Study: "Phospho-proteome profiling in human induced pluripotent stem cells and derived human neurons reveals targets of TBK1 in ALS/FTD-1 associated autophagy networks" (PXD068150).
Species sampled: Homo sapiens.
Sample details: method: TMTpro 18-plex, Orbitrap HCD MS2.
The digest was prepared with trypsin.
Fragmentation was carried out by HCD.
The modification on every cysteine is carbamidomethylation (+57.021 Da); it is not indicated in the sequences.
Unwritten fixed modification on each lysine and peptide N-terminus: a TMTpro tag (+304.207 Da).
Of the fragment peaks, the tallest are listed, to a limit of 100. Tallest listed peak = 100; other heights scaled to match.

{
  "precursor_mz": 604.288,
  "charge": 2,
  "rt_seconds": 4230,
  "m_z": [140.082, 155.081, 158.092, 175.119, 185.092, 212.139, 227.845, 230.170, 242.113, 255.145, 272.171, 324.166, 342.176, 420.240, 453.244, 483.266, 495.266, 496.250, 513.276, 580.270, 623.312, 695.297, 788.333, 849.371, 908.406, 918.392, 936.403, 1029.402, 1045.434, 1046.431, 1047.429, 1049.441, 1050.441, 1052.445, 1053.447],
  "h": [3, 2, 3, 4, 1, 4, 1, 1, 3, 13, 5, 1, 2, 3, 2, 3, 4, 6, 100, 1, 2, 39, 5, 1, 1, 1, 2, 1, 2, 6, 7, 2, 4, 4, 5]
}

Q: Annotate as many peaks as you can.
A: 175.12 y1 +R; 272.17 y2 +P; 513.28 y5 +PGS; 788.33 y7 +CD; 420.24 b1 +D; 580.27 b2 +C; 695.30 b3 +D; 849.37 b5 +PG; 936.40 b6 +S; 158.09 y1-NH3; 255.15 y2-NH3; 342.18 y3-NH3; 495.27 y5-H2O; 496.25 y5-NH3; 918.39 b6-H2O; 908.41 a6; 155.08 int PG; 185.09 int SP; 242.11 int PGS

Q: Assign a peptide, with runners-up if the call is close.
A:
1. DCDPGSPR 99%

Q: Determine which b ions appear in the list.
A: b1, b2, b3, b5 and b6.

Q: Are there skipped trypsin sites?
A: No missed cleavages.

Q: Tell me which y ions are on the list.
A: y1, y2, y5 and y7.